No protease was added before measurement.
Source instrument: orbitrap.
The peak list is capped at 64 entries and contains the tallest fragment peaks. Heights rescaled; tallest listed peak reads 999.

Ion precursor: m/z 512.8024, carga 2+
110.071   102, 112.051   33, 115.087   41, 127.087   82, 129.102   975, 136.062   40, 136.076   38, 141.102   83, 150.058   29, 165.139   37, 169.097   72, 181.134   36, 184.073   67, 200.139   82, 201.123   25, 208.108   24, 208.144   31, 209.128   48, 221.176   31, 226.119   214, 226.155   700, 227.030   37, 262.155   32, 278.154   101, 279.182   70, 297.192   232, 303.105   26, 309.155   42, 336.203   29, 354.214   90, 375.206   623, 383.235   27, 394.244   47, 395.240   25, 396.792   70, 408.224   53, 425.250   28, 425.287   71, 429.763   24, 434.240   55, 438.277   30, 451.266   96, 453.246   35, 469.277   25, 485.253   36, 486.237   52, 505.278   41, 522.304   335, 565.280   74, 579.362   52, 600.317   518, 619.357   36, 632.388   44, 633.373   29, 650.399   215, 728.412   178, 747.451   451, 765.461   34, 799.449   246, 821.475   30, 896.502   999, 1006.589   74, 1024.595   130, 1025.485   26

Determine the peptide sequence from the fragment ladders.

Precursor neutral mass is 1023.590 Da (m/z 512.8024, charge state 2+).

Here is the y series, read from the C-terminus and starting from water plus a proton (19.018):
y1 150.058: +131.040 = M
y2 278.154: +128.096 = K
y3 375.206: +97.052 = P
y5 600.317: +225.111 = maybe P + Q; order not shown
y6 728.412: +128.095 = K
y7 799.449: +71.037 = A
y8 896.502: +97.053 = P
End of the y ladder to MH+: 128.10 = K

b series from the N-terminal end, starting value H+ (1.007):
b2 226.155: +225.148 = maybe K + P; order not shown
b3 297.192: +71.037 = A
b4 425.287: +128.095 = K
b6 650.399: +225.112 = maybe P + Q; order not shown
b7 747.451: +97.052 = P
Beyond the last b ion, up to the whole peptide (MH+, less water): 259.14 = maybe K + M; order not shown

That gives KPAK(225.112 Da)PKM; these steps do not settle the rest.

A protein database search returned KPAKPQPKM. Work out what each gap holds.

- PQ: calculated 225.111, observed 225.112
Calculated mass 1023.590 Da; observed 1023.590 Da.

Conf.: secure
Identified fragments: internal-PA-CO at 141.102, y1 at 150.058, internal-PA at 169.097, internal-AK at 200.139, b2-H2O at 208.144, b2-NH3 at 209.128, internal-PQ at 226.119, b2 at 226.155, y2 at 278.154, b3-H2O at 279.182, b3 at 297.192, internal-KPQ at 354.214, y3 at 375.206, internal-PAKP at 394.244, internal-AKPQ at 425.250, b4 at 425.287, b8-NH3++ at 429.763, b8++ at 438.277, internal-KPQP at 451.266, y4-H2O at 485.253, y4-NH3 at 486.237, internal-PAKPQ at 522.304, y5 at 600.317, internal-PAKPQP at 619.357, b6-H2O at 632.388, b6-NH3 at 633.373, b6 at 650.399, y6 at 728.412, b7 at 747.451, y7 at 799.449, y8 at 896.502, prec at 1024.595